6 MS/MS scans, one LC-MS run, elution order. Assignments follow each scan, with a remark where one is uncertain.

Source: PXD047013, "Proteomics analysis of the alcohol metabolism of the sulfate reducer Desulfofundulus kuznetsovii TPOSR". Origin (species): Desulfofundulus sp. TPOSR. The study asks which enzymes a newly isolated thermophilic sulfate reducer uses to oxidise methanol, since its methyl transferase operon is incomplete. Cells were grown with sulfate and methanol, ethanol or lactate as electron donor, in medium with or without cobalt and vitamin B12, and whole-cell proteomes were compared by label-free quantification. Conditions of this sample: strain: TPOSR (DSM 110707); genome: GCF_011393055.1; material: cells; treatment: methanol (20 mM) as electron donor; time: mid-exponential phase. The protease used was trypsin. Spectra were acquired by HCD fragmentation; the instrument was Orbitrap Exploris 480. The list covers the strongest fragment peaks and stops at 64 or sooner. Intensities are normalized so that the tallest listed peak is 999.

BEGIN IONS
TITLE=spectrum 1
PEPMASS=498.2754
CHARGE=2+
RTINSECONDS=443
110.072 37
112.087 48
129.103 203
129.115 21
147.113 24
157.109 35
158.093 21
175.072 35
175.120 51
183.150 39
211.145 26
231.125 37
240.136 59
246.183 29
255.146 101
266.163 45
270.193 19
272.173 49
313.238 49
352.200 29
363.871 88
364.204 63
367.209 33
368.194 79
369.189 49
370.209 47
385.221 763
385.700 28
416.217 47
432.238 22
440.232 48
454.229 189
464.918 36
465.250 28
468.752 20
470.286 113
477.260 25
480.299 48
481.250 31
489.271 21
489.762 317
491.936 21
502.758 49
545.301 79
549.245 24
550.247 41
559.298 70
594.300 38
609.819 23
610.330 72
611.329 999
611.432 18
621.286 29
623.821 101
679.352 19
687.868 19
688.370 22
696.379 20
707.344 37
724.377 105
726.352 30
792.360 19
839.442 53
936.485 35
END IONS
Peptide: RIDPQNPR [almost certain]
Modifications: none
Backbone bonds with an ion: 6 of 7
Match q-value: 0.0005
Precursor neutral mass: 994.536 Da
Assignments: Imm-R-17 at 112.087, a1 at 129.115, y1-18 at 157.109, y1-17 at 158.093, y1 at 175.120, y2-17 at 255.146, b2 at 270.193, y2 at 272.173, b3-18 at 367.209, b3-17 at 368.194, y3-17 at 369.189, b3 at 385.221, internal-IDPQ at 454.229, b4-17 at 465.250, p-18(2+) at 489.271, p-17(2+) at 489.762, y5-17 at 594.300, b5 at 610.330, y5 at 611.329, a6 at 696.379, b6-17 at 707.344, b6 at 724.377, y6 at 726.352, y7 at 839.442

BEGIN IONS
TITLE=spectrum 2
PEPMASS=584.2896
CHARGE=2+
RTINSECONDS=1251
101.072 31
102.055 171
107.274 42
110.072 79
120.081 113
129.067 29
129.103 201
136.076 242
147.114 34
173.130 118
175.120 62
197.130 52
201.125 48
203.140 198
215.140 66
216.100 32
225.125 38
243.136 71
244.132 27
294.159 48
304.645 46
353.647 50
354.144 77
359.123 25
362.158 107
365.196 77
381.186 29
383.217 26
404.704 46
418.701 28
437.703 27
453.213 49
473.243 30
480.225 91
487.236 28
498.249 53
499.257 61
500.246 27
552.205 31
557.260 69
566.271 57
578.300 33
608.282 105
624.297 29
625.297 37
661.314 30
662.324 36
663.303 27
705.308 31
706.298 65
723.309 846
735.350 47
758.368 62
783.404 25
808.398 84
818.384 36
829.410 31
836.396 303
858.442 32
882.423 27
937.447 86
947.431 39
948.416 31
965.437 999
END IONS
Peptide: HGVADQDIEIA [almost certain]
Modifications: none
Backbone bonds with an ion: 7 of 10
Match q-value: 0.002
Precursor neutral mass: 1166.565 Da
Assignments: Imm-Q at 101.072, Imm-E at 102.055, Imm-H at 110.072, y2 at 203.140, internal-IE-28 at 215.140, internal-IE-18 at 225.125, internal-IE at 243.136, b3 at 294.159, b6(2+) at 304.645, b7-17(2+) at 353.647, internal-DQD at 359.123, b7(2+) at 362.158, b4 at 365.196, b8(2+) at 418.701, b5 at 480.225, b6 at 608.282, b7 at 723.309, a8 at 808.398, b8-18 at 818.384, b8 at 836.396, a9 at 937.447, b9-18 at 947.431, b9-17 at 948.416, b9 at 965.437

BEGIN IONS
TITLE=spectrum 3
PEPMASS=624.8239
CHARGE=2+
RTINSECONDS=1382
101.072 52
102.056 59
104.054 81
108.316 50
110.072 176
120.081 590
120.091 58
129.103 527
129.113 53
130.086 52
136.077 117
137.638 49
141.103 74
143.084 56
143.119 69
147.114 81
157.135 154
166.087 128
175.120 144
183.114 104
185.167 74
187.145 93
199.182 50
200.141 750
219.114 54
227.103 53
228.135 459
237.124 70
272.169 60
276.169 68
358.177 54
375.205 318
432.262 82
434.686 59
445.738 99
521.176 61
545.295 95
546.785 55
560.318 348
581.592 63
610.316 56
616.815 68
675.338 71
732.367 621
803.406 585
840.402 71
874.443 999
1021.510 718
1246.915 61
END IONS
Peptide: NLFAAGDGAGVTR [almost certain]
Modifications: none
Backbone bonds with an ion: 8 of 12
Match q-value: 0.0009
Precursor neutral mass: 1247.633 Da
Assignments: Imm-F at 120.081, Imm-R at 129.113, internal-AA at 143.084, y1 at 175.120, a2 at 200.141, internal-FA at 219.114, b2 at 228.135, y2 at 276.169, b3-17 at 358.177, b3 at 375.205, y4 at 432.262, y6 at 560.318, y8 at 732.367, y9 at 803.406, y10 at 874.443, y11 at 1021.510

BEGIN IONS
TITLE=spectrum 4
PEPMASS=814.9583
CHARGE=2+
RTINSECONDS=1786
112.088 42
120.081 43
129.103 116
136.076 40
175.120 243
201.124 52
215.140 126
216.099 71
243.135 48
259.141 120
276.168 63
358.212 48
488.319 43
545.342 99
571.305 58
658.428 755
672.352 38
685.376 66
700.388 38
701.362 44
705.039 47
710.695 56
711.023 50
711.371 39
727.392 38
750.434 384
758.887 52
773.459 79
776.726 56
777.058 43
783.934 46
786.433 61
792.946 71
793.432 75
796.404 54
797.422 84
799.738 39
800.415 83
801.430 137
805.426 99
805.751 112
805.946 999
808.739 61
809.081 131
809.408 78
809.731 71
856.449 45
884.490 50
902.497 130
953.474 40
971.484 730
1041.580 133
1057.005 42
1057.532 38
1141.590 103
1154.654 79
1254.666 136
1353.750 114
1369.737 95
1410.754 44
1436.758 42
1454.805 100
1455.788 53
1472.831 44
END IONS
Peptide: not identified
Precursor neutral mass: 1627.902 Da

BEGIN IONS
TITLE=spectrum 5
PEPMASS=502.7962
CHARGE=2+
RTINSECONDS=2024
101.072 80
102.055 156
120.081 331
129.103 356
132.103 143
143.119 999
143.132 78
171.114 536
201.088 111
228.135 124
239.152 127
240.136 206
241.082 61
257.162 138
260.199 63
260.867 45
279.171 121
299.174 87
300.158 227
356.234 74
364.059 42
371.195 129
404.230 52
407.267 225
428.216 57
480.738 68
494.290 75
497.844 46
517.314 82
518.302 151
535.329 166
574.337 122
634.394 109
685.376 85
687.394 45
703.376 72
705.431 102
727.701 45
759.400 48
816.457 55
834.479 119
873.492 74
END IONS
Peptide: GLEAVQKFL [almost certain]
Modifications: none
Backbone bonds with an ion: 7 of 8
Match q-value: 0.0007
Precursor neutral mass: 1003.578 Da
Assignments: Imm-Q at 101.072, Imm-E at 102.055, Imm-F at 120.081, y1 at 132.103, a2 at 143.119, b2 at 171.114, internal-EA at 201.088, internal-VQ at 228.135, internal-QK at 257.162, y2 at 279.171, internal-AVQ at 299.174, b3 at 300.158, internal-VQK at 356.234, b4 at 371.195, internal-QKF at 404.230, y3 at 407.267, internal-EAVQ at 428.216, p-17(2+) at 494.290, y4-18 at 517.314, y4-17 at 518.302, y4 at 535.329, y5 at 634.394, y6 at 705.431, y7-18 at 816.457, y7 at 834.479, b8 at 873.492

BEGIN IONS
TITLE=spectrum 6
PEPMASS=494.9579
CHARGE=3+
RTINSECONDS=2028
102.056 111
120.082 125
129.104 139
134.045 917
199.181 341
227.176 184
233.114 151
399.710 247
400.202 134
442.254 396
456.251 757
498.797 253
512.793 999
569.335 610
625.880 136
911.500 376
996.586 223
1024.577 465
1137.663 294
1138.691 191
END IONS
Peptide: ILPHRYPFLLVD [highly likely]
Modifications: none
Backbone bonds with an ion: 5 of 11
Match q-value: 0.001
Precursor neutral mass: 1481.852 Da
Assignments: Imm-F at 120.082, y1 at 134.045, a2 at 199.181, b2 at 227.176, y2 at 233.114, b8(2+) at 512.793, b9(2+) at 569.335, b10(2+) at 625.880, a8 at 996.586, b8 at 1024.577, b9 at 1137.663